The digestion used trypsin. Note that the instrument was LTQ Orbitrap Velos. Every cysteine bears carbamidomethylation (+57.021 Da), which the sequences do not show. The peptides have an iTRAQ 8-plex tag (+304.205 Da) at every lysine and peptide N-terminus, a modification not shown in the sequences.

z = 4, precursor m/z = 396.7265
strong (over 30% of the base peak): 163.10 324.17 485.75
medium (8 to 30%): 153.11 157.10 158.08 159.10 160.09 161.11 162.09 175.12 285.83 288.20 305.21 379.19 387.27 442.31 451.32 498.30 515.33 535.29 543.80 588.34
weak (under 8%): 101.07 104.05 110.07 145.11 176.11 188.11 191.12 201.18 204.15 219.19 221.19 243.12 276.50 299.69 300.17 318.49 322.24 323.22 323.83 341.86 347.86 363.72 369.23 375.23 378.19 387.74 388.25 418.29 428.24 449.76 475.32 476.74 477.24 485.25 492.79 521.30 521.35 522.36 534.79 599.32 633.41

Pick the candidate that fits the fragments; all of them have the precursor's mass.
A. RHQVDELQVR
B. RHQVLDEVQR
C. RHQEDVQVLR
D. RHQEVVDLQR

Candidate C, RHQEDVQVLR. Counting the matched b and y ions gives 5 for A, 3 for B, 12 for C and 5 for D.

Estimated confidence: 99%
Fragment annotation: [(101.07, "Q immonium"), (110.07, "H immonium"), (175.12, "y1"), (285.83, "b4+++"), (288.20, "y2"), (299.69, "b2++"), (324.17, "b5+++"), (363.72, "b3++"), (387.27, "y3"), (428.24, "b4++"), (476.74, "b5-H2O++"), (477.24, "b5-NH3++"), (485.25, "y8-NH3++"), (485.75, "b5++"), (498.30, "y4-NH3"), (515.33, "y4"), (535.29, "b6++"), (599.32, "b7++")]